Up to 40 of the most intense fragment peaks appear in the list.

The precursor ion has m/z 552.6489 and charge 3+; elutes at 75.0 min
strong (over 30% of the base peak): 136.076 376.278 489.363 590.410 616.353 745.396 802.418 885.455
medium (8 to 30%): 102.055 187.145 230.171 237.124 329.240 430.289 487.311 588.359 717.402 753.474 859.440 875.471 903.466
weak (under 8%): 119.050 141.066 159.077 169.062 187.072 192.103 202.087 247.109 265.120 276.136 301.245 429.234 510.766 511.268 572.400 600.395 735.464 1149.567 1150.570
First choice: [TMT6plex]-VTGEEGTYTIK[TMT6plex]
Certainty: 99%
Monoisotopic mass: 1654.9183 Da | Precursor mass error: +3.9 ppm | Intensity explained: 92% | Backbone bonds with an ion: 10 of 10 | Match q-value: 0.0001 | Order not fixed by the main ion series: none
Peak assignments: y1 +K[TMT6plex] (376.278) | y2 +I (489.363) | y3 +T (590.410) | y4 +Y (753.474) | b1 +[TMT6plex]-V (329.240) | b2 +T (430.289) | b3 +G (487.311) | b4 +E (616.353) | b5 +E (745.396) | b6 +G (802.418) | b7 +T (903.466) | y3-H2O (572.400) | y4-H2O (735.464) | b7-H2O (885.455) | b9-H2O (1149.567) | a1 (301.245) | a4 (588.359) | a5 (717.402) | a7 (875.471) | TG-H2O internal (141.066) | TG internal (159.077) | GE-H2O internal (169.062) | GE internal (187.072) | TY-CO internal (237.124) | TY-H2O internal (247.109) | TY internal (265.120) | imm E (102.055) | imm Y (136.076) | intact tag (230.171) | b9-H2O isotope (1150.570)

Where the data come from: This sample is of Desulfitobacterium hafniense DCB-2 origin. Digestion protease: trypsin. Instrument: Orbitrap Fusion Lumos; fragmentation: HCD.